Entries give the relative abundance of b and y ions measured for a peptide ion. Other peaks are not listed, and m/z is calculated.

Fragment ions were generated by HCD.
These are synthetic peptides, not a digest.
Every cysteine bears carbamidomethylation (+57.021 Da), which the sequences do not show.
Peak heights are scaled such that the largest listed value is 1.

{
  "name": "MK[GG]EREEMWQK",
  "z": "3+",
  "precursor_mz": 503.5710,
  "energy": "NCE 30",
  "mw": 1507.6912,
  "mz": [147.113,275.171,330.168,374.186,394.690,459.211,461.251,503.742,524.731,568.264,592.291,617.771,681.800,689.333,721.334,850.376,917.415,1048.455,1234.534],
  "rel_int": [0.25,0.08,0.03,0.03,0.01,0.09,0.09,0.15,0.11,1.00,0.10,0.11,0.06,0.88,0.04,0.02,0.09,0.13,0.05],
  "ion": ["y1","y2","b4^2+","b2","b5^2+","b6^2+","y3","y7^2+","b7^2+","y8^2+","y4","b8^2+","b9^2+","y9^2+","y5","y6","b6","b7","b8"]
}

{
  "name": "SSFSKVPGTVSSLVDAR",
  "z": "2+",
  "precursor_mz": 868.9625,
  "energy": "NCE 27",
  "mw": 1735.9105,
  "mz": [175.119,246.156,322.140,409.172,537.267,551.299,636.335,708.396,747.400,781.930,846.468,1004.537,1101.590,1200.658,1491.769],
  "rel_int": [0.02,0.09,0.02,0.08,0.10,0.02,0.42,0.02,0.02,0.02,0.01,0.03,1.00,0.13,0.03],
  "ion": ["y1","y2","b3","b4","b5","y11^2+","b6","y14^2+","y7","y15^2+","y8","y10","y11","y12","b15"]
}

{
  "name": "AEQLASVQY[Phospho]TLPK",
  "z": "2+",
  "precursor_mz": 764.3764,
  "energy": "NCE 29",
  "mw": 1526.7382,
  "mz": [147.113,201.087,244.166,329.146,357.250,442.230,458.297,464.731,513.267,600.299,701.327,829.386,928.454,1015.486,1070.455,1086.523,1199.607],
  "rel_int": [0.12,0.19,0.35,0.74,0.10,0.20,0.07,0.02,0.15,0.03,0.14,0.26,0.25,1.00,0.02,0.81,0.32],
  "ion": ["y1","b2","y2","b3","y3","b4","y4","y7^2+","b5","b6","y5","y6","y7","y8","b9","y9","y10"]
}

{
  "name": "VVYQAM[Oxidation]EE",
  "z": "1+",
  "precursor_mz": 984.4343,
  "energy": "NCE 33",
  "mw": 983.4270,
  "mz": [148.060,199.144,277.103,362.207,424.138,490.266,495.176,561.303,623.234,708.339,786.297],
  "rel_int": [0.04,1.00,0.19,0.40,0.82,0.33,0.54,0.54,0.16,0.09,0.19],
  "ion": ["y1","b2","y2","b3","y3","b4","y4","b5","y5","b6","y6"]
}

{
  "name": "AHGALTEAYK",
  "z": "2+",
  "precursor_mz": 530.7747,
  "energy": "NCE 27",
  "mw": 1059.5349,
  "mz": [147.113,209.103,266.125,310.176,337.162,376.190,381.213,450.246,495.256,510.256,551.294,611.304,680.336,724.388,751.373,795.425,852.446,914.437],
  "rel_int": [0.09,0.83,0.09,0.07,0.06,0.01,0.09,0.04,0.59,0.02,0.01,0.06,0.05,0.07,0.10,0.08,1.00,0.06],
  "ion": ["y1","b2","b3","y2","b4","b8^2+","y3","b5","y9^2+","y4","b6","y5","b7","y6","b8","y7","y8","b9"]
}

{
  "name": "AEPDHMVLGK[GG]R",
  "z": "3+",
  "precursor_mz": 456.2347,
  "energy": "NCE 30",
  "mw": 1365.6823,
  "mz": [175.119,201.087,237.643,294.185,417.257,474.278,477.769,535.282,550.226,583.809,587.362,648.330,681.266,686.431,780.334,817.471,954.530,1069.557],
  "rel_int": [0.07,0.37,0.01,0.01,0.06,0.37,0.55,0.14,0.01,1.00,0.53,0.01,0.01,0.46,0.02,0.38,0.07,0.03],
  "ion": ["y1","b2","y3^2+","y4^2+","y2","y3","y7^2+","y8^2+","b5","y9^2+","y4","y10^2+","b6","y5","b7","y6","y7","y8"]
}

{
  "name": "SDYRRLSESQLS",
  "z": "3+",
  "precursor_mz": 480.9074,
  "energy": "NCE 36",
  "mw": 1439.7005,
  "mz": [106.050,203.066,219.134,339.670,396.212,439.728,504.249,522.231,547.765,611.794,668.336,1094.522,1222.581],
  "rel_int": [0.47,0.05,0.08,0.04,0.02,0.06,0.42,0.02,0.65,1.00,0.03,0.03,0.01],
  "ion": ["y1","b2","y2","b5^2+","b6^2+","b7^2+","b8^2+","b4","b9^2+","b10^2+","b11^2+","b9","b10"]
}

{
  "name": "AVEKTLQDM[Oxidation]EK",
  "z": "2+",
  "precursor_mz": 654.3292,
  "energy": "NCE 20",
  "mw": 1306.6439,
  "mz": [147.113,171.113,300.155,423.191,428.250,504.755,529.298,538.218,569.276,618.811,642.382,666.276,779.360,880.408,885.468,1008.503],
  "rel_int": [0.07,0.10,0.07,0.53,0.12,0.34,0.12,0.24,1.00,0.09,0.10,0.26,0.27,0.61,0.49,0.11],
  "ion": ["y1","b2","b3","y3","b4","y8^2+","b5","y4","y9^2+","y10^2+","b6","y5","y6","y7","b8","y8"]
}

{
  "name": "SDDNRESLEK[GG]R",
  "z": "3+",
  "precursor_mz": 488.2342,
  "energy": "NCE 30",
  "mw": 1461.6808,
  "mz": [175.119,203.066,273.653,318.093,330.195,359.144,417.257,516.283,546.299,573.305,588.237,630.818,659.383,688.332,717.280,746.416,804.312,917.396],
  "rel_int": [0.13,0.19,0.01,0.03,0.02,0.03,0.19,0.04,0.31,0.50,0.02,1.00,0.09,0.62,0.05,0.07,0.11,0.03],
  "ion": ["y1","b2","y3^2+","b3","y4^2+","b6^2+","y2","y7^2+","y3","y8^2+","b5","y9^2+","y4","y10^2+","b6","y5","b7","b8"]
}

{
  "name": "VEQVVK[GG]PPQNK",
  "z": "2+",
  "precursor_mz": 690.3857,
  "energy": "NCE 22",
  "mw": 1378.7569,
  "mz": [229.118,261.156,357.177,456.245,462.767,486.267,512.301,555.314,576.330,583.320,640.852,797.452,825.458,924.526,1023.595,1119.616,1151.653,1233.659],
  "rel_int": [0.05,0.03,0.22,0.26,0.01,0.02,0.01,0.24,0.21,1.00,0.05,0.59,0.39,0.31,0.16,0.02,0.04,0.01],
  "ion": ["b2","y2","b3","b4","y7^2+","y4","y8^2+","b5","y9^2+","y5","y10^2+","b6","y6","y7","y8","b9","y9","b10"]
}

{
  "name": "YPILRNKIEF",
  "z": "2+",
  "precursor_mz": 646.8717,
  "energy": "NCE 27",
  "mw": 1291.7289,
  "mz": [166.086,261.123,295.129,374.207,408.213,443.269,487.292,499.811,516.814,536.308,564.332,565.340,643.393,650.351,757.436,806.452,885.531,919.536,998.615,1032.620,1127.657,1129.673],
  "rel_int": [0.08,0.18,0.11,0.07,0.04,0.17,0.03,0.54,0.06,0.02,1.00,0.98,0.04,0.02,0.04,0.10,0.30,0.23,0.42,0.32,0.03,0.13],
  "ion": ["y1","b2","y2","b3","y3","b7^2+","b4","b8^2+","y8^2+","y4","b9^2+","y9^2+","b5","y5","b6","y6","b7","y7","b8","y8","b9","y9"]
}